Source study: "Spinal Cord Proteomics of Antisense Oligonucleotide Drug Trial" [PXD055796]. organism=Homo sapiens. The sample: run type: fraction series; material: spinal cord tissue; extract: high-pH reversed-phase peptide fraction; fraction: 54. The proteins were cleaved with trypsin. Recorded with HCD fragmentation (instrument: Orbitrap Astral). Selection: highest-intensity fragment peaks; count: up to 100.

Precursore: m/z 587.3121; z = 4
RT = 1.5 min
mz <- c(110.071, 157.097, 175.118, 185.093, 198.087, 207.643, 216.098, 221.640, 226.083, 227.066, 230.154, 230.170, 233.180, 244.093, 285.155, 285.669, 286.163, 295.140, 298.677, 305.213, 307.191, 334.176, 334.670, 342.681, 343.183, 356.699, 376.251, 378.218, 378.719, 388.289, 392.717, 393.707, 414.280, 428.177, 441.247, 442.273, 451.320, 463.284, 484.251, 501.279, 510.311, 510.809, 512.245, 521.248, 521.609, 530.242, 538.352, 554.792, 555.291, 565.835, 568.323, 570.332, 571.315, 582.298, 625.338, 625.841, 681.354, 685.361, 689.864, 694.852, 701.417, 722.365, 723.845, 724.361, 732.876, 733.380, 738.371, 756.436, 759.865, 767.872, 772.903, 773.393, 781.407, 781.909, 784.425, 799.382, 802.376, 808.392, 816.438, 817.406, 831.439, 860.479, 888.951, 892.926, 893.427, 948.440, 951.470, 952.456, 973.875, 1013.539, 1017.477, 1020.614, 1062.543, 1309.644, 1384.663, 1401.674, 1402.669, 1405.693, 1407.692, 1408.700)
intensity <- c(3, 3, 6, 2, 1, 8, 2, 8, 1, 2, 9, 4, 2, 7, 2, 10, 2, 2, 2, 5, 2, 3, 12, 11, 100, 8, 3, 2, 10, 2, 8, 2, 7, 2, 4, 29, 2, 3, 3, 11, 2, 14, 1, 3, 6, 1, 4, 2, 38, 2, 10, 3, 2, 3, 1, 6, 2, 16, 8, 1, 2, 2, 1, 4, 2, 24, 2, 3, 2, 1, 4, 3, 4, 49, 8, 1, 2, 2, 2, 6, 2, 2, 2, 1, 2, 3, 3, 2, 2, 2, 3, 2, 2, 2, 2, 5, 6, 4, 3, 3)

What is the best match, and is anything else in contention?
(tmtpro)-HQDVPSQDDSK(tmtpro)PTQR (very strong, 99%)

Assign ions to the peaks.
[(343.183, "b3(2+)"), (781.909, "y11(2+)"), (442.273, "b1"), (733.380, "y10(2+)"), (685.361, "b3"), (510.809, "y6(2+)"), (334.670, "b3-NH3(2+)"), (501.279, "y4"), (285.669, "b2(2+)"), (568.323, "y7(2+)"), (689.864, "y9(2+)"), (221.640, "b1(2+)"), (392.717, "b4(2+)"), (784.425, "b4"), (244.093, "int(QD)"), (414.280, "a1"), (625.841, "y8(2+)"), (521.609, "y11(3+)"), (175.118, "y1"), (305.213, "intact tag"), (772.903, "y11-H2O(2+)"), (441.247, "b5(2+)"), (110.071, "imm. H"), (334.176, "b3-H2O(2+)"), (773.393, "y11-NH3(2+)"), (157.097, "int(PS-CO)"), (756.436, "a4"), (570.332, "b2"), (484.251, "y4-NH3"), (831.439, "y12(2+)"), (681.354, "y9-NH3(2+)"), (428.177, "int(PSQD)"), (216.098, "int(SQ)"), (185.093, "int(PS)"), (1020.614, "y6"), (1013.539, "b13-H2O(2+)"), (888.951, "y13(2+)"), (198.087, "int(SQ-H2O)")]